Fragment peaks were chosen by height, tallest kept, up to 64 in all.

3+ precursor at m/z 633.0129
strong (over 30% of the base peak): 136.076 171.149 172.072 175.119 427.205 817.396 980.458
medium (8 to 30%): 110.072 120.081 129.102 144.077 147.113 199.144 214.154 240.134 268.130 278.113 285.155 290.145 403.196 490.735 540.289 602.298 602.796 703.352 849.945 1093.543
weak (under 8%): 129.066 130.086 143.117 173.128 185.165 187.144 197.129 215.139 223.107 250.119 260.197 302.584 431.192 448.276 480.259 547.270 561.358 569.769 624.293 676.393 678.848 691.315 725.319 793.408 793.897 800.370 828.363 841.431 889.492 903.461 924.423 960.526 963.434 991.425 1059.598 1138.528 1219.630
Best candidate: VVLTGAHC[+57.0215]VANVDISTIK 0.99
PTMs: carbamidomethylation on C8
Chemical formula: C82H141N23O26S
Calculated mass: 1896.0139 Da
Error: +1.6 ppm
Share of listed intensity explained: 27%
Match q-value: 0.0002
Neutral mass: 1896.017 Da
Assigned peaks: 147.113 y1, 260.197 y2, 448.276 y4, 561.358 y5, 676.393 y6, 889.492 y8, 960.526 y9, 1059.598 y10, 1219.630 y11, 678.848 y12^2, 793.408 y15^2, 849.945 y16^2, 199.144 b2, 129.102 y1-18, 130.086 y1-17, 841.431 y16-17^2, 171.149 a2, 285.155 internal-VAN, 110.072 immonium H

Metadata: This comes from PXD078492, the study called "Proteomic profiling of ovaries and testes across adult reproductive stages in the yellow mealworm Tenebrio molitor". Sample organism: Tenebrio molitor. The sample: material: ovary; time: 1 days post-eclosion. Digestion: trypsin. Spectra were acquired by HCD fragmentation; the instrument was Q Exactive HF.